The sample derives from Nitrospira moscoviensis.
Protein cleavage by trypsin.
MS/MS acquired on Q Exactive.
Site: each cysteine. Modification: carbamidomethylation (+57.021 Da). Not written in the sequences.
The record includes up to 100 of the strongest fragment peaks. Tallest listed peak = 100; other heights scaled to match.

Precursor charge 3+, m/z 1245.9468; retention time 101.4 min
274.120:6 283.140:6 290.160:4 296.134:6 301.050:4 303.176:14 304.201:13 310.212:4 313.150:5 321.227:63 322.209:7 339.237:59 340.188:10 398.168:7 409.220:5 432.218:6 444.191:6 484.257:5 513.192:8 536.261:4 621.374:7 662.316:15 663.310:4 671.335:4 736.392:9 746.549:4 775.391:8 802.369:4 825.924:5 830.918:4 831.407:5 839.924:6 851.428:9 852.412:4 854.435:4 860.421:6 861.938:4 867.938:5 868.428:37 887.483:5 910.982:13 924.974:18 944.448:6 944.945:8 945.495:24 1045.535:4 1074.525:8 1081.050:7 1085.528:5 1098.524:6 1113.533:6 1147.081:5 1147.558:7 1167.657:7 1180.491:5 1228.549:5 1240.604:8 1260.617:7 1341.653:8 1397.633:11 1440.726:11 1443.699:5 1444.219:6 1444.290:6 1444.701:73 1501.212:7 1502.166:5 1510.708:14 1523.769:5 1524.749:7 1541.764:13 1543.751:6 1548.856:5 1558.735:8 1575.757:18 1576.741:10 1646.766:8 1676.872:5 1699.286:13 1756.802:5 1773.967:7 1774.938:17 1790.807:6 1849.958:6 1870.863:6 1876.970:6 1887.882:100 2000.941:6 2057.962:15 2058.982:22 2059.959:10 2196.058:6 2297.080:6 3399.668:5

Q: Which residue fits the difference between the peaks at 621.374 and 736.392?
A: Between the peaks lies a gap of 115.018, matching asparagine (N) with deamidation, for which the residue mass is 115.027.

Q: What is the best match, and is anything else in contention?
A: KPIPGQN(+0.98)DLFETVTHGLPGSAMPSWEGILTEEQR
Conf.: good

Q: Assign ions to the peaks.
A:
int. PGQ	283.14
int. THG	296.13
y2	303.18
int. PGSA	313.15
b3-H2O	321.23
b3-NH3	322.21
b3	339.24
int. PGQN(+0.98)	398.17
int. THGL	409.22
y3	432.22
int. PGSAM	444.19
int. PGQN(+0.98)D	513.19
b6	621.37
y5	662.32
b12^2+	671.34
b7	736.39
y6	775.39
b15-H2O^2+	830.92
b15-NH3^2+	831.41
b15^2+	839.92
b8	851.43
b16^2+	868.43
b17^2+	924.97
y17^2+	944.45
y17^2+ isotope	944.95
y8	945.50
b20^2+	1045.54
y9	1074.53
b21^2+	1081.05
b11	1240.60
y10	1260.62
b12	1341.65
b13	1440.73
y12	1444.70
b14-H2O	1523.77
b14-NH3	1524.75
b14	1541.76
y13-NH3	1558.74
y13	1575.76
y14	1646.77
y31^2+	1699.29
y16	1790.81
y17-NH3	1870.86
y17	1887.88
y18	2000.94
y19	2057.96
y19 isotope	2058.98

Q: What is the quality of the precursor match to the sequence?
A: The error is -1.7 ppm relative to the theoretical m/z of 1245.9490.